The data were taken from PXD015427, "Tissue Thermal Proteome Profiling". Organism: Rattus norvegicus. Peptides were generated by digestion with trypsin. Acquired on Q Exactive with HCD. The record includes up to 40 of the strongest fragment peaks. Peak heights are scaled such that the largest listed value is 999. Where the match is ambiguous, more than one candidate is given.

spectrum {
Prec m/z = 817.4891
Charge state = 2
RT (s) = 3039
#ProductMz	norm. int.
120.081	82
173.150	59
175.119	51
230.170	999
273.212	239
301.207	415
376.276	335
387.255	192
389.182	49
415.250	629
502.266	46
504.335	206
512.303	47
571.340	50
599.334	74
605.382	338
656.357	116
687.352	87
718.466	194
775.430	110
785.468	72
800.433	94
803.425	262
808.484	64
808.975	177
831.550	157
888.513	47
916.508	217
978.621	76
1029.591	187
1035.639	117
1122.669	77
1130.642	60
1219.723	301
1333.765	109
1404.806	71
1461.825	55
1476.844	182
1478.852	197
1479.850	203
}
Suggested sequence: [TMT6plex]-ANPSGFLLTQK[TMT6plex]
Match probability: 99%
Precursor error: +1.9 ppm
Cleavages seen: 10 of 10
Annotated peaks: imm(F) (120.081), whole tag (230.170), a1+ (273.212), b1+ (301.207), y1+ (376.276), a2+ (387.255), int(PSGF) (389.182), b2+ (415.250), int(PSGFL) (502.266), y2+ (504.335), b3+ (512.303), a4+ (571.340), b4+ (599.334), y3+ (605.382), b5+ (656.357), y4+ (718.466), a6+ (775.430), b6+ (803.425), precursor-H2O++ (808.484), precursor-NH3++ (808.975), y5+ (831.550), a7+ (888.513), b7+ (916.508), y6+ (978.621), b8+ (1029.591), y7+ (1035.639), y8+ (1122.669), b9+ (1130.642), y9+ (1219.723), y10+ (1333.765)